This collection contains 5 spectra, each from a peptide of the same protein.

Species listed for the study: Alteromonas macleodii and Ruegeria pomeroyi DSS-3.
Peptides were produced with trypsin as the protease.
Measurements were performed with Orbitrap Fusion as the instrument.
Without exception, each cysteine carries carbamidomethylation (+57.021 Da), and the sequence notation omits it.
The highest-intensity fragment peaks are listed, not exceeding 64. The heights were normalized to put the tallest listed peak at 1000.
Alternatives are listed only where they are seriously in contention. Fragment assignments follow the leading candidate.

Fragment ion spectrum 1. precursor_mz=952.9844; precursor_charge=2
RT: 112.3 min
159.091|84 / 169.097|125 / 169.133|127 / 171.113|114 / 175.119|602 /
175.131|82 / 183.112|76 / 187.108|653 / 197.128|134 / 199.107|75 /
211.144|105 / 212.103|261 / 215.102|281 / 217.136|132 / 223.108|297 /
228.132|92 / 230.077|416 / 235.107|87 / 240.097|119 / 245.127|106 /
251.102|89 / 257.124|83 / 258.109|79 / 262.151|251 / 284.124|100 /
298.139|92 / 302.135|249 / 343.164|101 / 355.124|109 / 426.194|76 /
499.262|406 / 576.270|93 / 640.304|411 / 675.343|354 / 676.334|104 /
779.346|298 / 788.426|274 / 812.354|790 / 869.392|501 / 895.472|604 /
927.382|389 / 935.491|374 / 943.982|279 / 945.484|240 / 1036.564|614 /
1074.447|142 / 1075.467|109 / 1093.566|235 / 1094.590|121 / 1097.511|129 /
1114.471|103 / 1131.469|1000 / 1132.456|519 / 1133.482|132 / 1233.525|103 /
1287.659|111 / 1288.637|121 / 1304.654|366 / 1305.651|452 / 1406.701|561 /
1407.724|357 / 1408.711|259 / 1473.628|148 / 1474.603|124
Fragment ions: 175.12 y1, 230.08 b2, 245.13 y2-NH3, 262.15 y2, 343.16 b3, 499.26 b4, 869.39 y7, 895.47 y15²⁺, 943.98 precursor-H2O²⁺, 1097.51 y9, 1406.70 y12
First choice: DNIRPLVIDFMNTNSR - secure
Likely interfering peptide: DVSYNAADDTFSVDNLGFDGDNTYSR (3+), giving 215.10 b2, 302.14 b3, 640.30 y5, 812.35 y7, 927.38 y8, 1074.45 y9, 1131.47 y10, 1473.63 y13

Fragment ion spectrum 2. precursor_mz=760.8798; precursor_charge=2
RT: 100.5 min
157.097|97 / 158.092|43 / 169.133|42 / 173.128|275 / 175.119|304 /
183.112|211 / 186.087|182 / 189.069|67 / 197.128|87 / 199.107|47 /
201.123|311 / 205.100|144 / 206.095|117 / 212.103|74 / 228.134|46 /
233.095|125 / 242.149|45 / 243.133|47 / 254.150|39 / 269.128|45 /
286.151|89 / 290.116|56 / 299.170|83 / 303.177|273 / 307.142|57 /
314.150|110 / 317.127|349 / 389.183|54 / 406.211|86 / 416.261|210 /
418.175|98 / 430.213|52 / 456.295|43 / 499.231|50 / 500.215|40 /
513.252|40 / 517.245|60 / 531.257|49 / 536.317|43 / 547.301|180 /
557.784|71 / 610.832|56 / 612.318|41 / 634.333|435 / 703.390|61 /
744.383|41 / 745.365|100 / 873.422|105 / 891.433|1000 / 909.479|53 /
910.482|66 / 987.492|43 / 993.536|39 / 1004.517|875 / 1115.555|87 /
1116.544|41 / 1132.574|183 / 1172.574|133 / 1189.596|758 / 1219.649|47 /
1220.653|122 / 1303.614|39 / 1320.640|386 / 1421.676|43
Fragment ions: 158.09 y1-NH3, 173.13 a2, 175.12 y1, 183.11 b2-H2O, 186.09 int(GQ), 189.07 int(MG), 201.12 b2, 205.10 int(TM-CO), 233.10 int(TM), 242.15 int(QL), 243.13 int(LE), 286.15 y2-NH3, 290.12 int(TMG), 299.17 int(GQL), 303.18 y2, 314.15 b3-H2O, 317.13 int(MGQ), 389.18 b4, 416.26 y3, 418.18 int(TMGQ), 430.21 int(MGQL), 499.23 b5-H2O, 500.22 b5-NH3, 517.25 b5, 547.30 y4, 557.78 y9-H2O²⁺, 612.32 b6-H2O, 634.33 y5, 744.38 y6-H2O, 745.37 y6-NH3, 873.42 y7-H2O, 891.43 y7, 987.49 y8-NH3, 1004.52 y8, 1115.56 y9-NH3, 1132.57 y9, 1172.57 y10-NH3, 1189.60 y10, 1303.61 y11-NH3, 1320.64 y11, 1421.68 y12
First choice: VTMGQLEQSMIQR - secure

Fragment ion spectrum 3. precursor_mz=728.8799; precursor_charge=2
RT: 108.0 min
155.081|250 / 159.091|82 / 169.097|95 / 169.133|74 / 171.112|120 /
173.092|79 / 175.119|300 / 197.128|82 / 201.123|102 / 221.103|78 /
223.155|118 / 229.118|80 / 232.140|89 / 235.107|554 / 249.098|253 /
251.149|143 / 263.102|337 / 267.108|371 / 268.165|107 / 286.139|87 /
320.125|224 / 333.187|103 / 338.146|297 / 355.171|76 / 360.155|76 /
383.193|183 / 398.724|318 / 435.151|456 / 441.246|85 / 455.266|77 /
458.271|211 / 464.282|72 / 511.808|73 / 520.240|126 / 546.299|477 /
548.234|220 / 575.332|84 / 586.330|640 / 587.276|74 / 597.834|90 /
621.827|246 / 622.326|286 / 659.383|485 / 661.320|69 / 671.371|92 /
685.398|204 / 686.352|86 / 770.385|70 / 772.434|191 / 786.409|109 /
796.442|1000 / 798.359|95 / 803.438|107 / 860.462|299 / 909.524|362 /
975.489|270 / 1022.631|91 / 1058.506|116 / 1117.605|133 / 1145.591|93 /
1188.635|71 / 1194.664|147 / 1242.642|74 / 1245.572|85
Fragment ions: 175.12 y1, 201.12 int(VT), 223.16 int(IH-CO), 229.12 int(DL), 232.14 y2, 235.11 a2, 251.15 int(IH), 263.10 b2, 286.14 int(GDL), 320.13 b3, 333.19 y3, 398.72 y7²⁺, 435.15 b4, 455.27 y8²⁺, 511.81 y9²⁺, 520.24 a5, 546.30 y5, 548.23 b5, 597.83 y11²⁺, 659.38 y6, 661.32 b6, 671.37 y12²⁺, 796.44 y7, 909.52 y8, 1194.66 y11
First choice: DFGDLIHINVTGR - secure

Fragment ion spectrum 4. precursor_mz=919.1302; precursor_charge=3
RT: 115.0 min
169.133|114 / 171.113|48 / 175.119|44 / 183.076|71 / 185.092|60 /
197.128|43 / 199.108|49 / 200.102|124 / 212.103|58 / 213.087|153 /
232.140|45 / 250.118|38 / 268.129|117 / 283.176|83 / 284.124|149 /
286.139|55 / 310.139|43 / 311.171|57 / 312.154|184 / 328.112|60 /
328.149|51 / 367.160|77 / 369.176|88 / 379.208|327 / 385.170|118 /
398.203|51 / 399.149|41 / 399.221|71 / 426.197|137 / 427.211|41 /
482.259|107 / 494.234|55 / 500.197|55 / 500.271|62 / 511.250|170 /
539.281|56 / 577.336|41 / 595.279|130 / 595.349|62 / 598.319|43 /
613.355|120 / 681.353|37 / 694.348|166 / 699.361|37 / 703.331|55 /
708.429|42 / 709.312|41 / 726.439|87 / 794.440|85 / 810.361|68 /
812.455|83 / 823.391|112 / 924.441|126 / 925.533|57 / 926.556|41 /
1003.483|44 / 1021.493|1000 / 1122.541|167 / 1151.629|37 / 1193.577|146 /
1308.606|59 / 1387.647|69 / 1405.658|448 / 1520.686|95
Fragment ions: 169.13 int(PV-CO), 171.11 int(IG), 175.12 y1, 183.08 b2-NH3, 185.09 int(PS), 197.13 int(PV), 199.11 int(TP), 200.10 b2, 212.10 int(GGP), 213.09 int(DP), 232.14 y2, 268.13 int(PST-H2O), 284.12 int(PDA), 286.14 int(PST), 310.14 int(PTE-H2O), 311.17 int(GGPV), 312.15 int(PVD), 328.11 int(DPD), 328.15 int(PTE), 367.16 b4-NH3, 369.18 int(GPVD), 379.21 y3, 385.17 int(PDAT), 399.15 int(DPDA), 399.22 int(PSTL), 494.23 y4, 500.27 int(PSTLT), 511.25 y9²⁺, 595.28 y5, 598.32 b6, 613.36 int(PSTLTL), 681.35 b7-H2O, 694.35 y6, 699.36 b7, 703.33 y13²⁺, 794.44 b8-H2O, 812.46 b8, 823.39 y7, 924.44 y8, 925.53 b9, 1003.48 y9-H2O, 1021.49 y9, 1122.54 y10, 1193.58 y11, 1308.61 y12, 1387.65 y13-H2O, 1405.66 y13, 1520.69 y14
First choice: AQPSTLTLIGGPVDPDATPTEVTDFGR - secure

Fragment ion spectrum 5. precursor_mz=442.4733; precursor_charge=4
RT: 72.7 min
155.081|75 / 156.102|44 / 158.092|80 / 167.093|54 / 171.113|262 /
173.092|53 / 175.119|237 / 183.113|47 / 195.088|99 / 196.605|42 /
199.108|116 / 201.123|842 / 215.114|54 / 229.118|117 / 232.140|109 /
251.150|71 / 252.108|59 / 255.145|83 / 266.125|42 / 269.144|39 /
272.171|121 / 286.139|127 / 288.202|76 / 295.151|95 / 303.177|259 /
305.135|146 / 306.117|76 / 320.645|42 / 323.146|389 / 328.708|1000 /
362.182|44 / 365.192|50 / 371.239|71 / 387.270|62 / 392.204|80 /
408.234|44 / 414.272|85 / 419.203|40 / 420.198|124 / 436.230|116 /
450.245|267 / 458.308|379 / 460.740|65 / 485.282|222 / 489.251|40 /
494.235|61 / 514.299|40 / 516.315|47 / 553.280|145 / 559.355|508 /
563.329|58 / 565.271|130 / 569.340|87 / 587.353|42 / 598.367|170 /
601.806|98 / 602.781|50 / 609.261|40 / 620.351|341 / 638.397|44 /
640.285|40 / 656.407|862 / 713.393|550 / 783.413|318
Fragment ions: 158.09 a2, 175.12 y1, 215.11 y2-NH3, 232.14 y2, 266.13 int(AGH), 295.15 a3, 303.18 y3, 305.14 b3-H2O, 306.12 b3-NH3, 323.15 b3, 365.19 int(NHL), 408.23 a4, 419.20 b4-NH3, 420.20 int(PGAGH), 436.23 b4, 450.25 y4, 460.74 y8²⁺, 489.25 y9²⁺, 494.24 int(NHLE), 553.28 y11²⁺, 563.33 y5, 565.27 b5, 601.81 y12²⁺, 602.78 b12²⁺, 620.35 y6, 783.41 y7
First choice: ANHLEPGAGHYGIFAGR - secure

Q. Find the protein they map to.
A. Polyhydroxyalkanoate depolymerase, intracellular (phaZ, Q5LTW9, Ruegeria pomeroyi).

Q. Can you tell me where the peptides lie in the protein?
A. DFGDLIHINVTGR (88-100), AQPSTLTLIGGPVDPDATPTEVTDFGR (198-224), VTMGQLEQSMIQR (226-238), ANHLEPGAGHYGIFAGR (375-391), DNIRPLVIDFMNTNSR (395-410).

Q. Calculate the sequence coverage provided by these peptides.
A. A total of 86 of 424 residues (20%).